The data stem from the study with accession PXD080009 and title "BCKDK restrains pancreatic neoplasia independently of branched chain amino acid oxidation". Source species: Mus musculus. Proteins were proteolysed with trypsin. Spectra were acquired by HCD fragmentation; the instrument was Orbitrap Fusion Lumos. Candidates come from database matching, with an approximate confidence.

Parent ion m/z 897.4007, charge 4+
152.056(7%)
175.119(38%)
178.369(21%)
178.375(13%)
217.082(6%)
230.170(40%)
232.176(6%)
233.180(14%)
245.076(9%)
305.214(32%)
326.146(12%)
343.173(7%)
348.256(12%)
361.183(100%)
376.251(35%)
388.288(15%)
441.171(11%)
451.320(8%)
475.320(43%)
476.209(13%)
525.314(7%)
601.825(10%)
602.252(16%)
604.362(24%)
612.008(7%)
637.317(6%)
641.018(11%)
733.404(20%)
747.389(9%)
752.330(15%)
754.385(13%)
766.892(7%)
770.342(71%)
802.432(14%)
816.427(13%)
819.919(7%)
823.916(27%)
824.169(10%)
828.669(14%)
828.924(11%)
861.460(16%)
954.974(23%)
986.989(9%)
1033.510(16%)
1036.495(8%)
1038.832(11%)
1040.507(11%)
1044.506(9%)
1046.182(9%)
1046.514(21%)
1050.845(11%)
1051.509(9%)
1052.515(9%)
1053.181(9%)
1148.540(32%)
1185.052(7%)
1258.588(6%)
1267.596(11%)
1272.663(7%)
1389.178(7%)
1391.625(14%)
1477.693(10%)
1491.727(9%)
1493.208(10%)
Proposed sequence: (tmtpro)-AVEEQGDDQDS(ph)EK(tmtpro)S(ph)K(tmtpro)PAGS(ph)DGER (95%)
Modified residues: a TMTpro tag on the N-terminus, phosphorylation on S11, a TMTpro tag on K13, phosphorylation on S14, a TMTpro tag on K15 and phosphorylation on S19
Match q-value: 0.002
Organism: Mus musculus
Measured neutral mass: 3585.574 Da
Assignments:
152.056(7%) "?"
175.119(38%) "y1"
178.369(21%) "?"
178.375(13%) "?"
217.082(6%) "?"
230.170(40%) "?"
232.176(6%) "?"
233.180(14%) "?"
245.076(9%) "?"
305.214(32%) "intact tag"
326.146(12%) "?"
343.173(7%) "y3-H2O"
348.256(12%) "a1"
361.183(100%) "y3"
376.251(35%) "b1"
388.288(15%) "?"
441.171(11%) "?"
451.320(8%) "?"
475.320(43%) "b2"
476.209(13%) "y4"
525.314(7%) "?"
601.825(10%) "y9-H3PO4 2+"
602.252(16%) "y6-H3PO4"
604.362(24%) "b3"
612.008(7%) "?"
637.317(6%) "?"
641.018(11%) "?"
733.404(20%) "b4"
747.389(9%) "?"
752.330(15%) "?"
754.385(13%) "?"
766.892(7%) "?"
770.342(71%) "y8-H3PO4"
802.432(14%) "?"
816.427(13%) "?"
819.919(7%) "?"
823.916(27%) "?"
824.169(10%) "?"
828.669(14%) "?"
828.924(11%) "?"
861.460(16%) "b5"
954.974(23%) "?"
986.989(9%) "?"
1033.510(16%) "b7"
1036.495(8%) "?"
1038.832(11%) "?"
1040.507(11%) "?"
1044.506(9%) "?"
1046.182(9%) "?"
1046.514(21%) "?"
1050.845(11%) "?"
1051.509(9%) "?"
1052.515(9%) "?"
1053.181(9%) "?"
1148.540(32%) "b8"
1185.052(7%) "?"
1258.588(6%) "b9-H2O"
1267.596(11%) "?"
1272.663(7%) "?"
1389.178(7%) "?"
1391.625(14%) "b10"
1477.693(10%) "?"
1491.727(9%) "?"
1493.208(10%) "?"